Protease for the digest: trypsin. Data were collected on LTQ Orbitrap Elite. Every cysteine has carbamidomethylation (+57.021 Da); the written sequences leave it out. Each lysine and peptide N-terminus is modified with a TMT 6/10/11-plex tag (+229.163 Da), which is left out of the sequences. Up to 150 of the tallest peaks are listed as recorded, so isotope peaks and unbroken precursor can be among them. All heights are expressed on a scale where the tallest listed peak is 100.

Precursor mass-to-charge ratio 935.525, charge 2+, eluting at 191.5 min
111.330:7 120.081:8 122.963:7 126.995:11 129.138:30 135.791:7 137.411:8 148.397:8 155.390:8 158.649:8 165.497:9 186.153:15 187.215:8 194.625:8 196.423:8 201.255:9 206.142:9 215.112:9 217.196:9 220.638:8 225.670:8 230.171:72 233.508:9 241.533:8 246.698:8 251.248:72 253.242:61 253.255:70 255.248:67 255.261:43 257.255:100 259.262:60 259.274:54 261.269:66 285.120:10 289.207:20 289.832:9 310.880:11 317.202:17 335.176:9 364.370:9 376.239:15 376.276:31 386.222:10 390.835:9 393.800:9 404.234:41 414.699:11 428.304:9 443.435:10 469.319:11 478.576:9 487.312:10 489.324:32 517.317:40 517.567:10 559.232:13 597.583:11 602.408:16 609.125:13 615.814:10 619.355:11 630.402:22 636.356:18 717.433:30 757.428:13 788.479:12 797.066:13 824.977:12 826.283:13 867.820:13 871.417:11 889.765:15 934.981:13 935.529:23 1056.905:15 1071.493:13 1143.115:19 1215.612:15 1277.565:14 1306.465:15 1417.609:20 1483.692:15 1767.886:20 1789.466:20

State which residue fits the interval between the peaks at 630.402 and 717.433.
The gap comes to 87.031. The residue that fits is serine (S), residue mass 87.032.

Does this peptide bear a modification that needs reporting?
No, none to report.

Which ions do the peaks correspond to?
| m/z | ion |
|---|---|
| 376.276 | y1 +K |
| 636.356 | y3 +ME |
| 317.202 | b1 +S |
| 404.234 | b2 +S |
| 517.317 | b3 +L |
| 630.402 | b4 +I |
| 717.433 | b5 +S |
| 487.312 | y2-H2O |
| 386.222 | b2-H2O |
| 289.207 | a1 |
| 376.239 | a2 |
| 489.324 | a3 |
| 602.408 | a4 |
| 935.529 | precursor^2 |
| 120.081 | immonium F |
| 230.171 | cleaved tag |
| 129.138 | tag reporter |

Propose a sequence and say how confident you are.
SSLISAFLGEMEK (0.99)

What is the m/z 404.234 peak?
m/z 404.234 is assigned as b2, that is, the first 2 residues (SS), charge 1+.